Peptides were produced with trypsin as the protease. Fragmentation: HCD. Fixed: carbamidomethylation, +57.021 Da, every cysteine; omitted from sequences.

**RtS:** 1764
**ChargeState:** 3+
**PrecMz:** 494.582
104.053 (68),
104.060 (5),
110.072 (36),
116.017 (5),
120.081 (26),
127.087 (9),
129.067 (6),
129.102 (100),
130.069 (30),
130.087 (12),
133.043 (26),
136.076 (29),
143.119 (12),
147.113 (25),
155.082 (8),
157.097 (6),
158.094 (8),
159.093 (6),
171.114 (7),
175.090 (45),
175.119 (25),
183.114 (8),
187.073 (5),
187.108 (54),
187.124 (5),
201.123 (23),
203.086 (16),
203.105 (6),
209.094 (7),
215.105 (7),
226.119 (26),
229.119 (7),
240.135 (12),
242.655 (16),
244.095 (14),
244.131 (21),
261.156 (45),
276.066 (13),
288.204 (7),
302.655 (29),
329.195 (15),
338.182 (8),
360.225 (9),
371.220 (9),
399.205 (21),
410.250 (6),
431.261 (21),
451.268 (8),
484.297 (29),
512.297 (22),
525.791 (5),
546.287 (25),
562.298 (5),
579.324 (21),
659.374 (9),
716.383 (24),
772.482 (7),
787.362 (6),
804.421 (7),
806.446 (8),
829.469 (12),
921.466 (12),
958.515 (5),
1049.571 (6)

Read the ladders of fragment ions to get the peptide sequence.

For precursor m/z 494.582 and charge 3+: neutral mass 1480.724 Da.

y ions: C-terminus first, starting mass water plus a proton (19.018):
y1 147.113: +128.095 = K
y2 261.156: +114.043 = N
y3 360.225: +99.069 = V
y4 431.261: +71.036 = A
y5 546.287: +115.026 = D
y6 659.374: +113.087 = L/I
y7 806.446: +147.072 = F
y8 921.466: +115.020 = D
y9 1049.571: +128.105 = K
The whole peptide (MH+) lies 432.16 above the last y ion, matching unidentified residues

Partial sequence: [gap 432.16]KDFLDAVNK. L stands for leucine or isoleucine, which have the same mass.

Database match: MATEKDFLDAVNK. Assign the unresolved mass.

Gap 432.16 -> MATE (432.168)
Calculated mass 1480.723 Da; observed 1480.724 Da.

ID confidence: almost certain
Interpreted peaks:
- y1-H2O, 129.102
- Imm-M, 104.053
- a2, 175.090
- y2, 261.156
- Imm-F, 120.081
- y1, 147.113
- y5, 546.287
- y4, 431.261
- y2-NH3, 244.131
- b2, 203.086
- y1-NH3, 130.087
- y8, 921.466
- y3, 360.225
- y6, 659.374
- y7, 806.446
- y9, 1049.571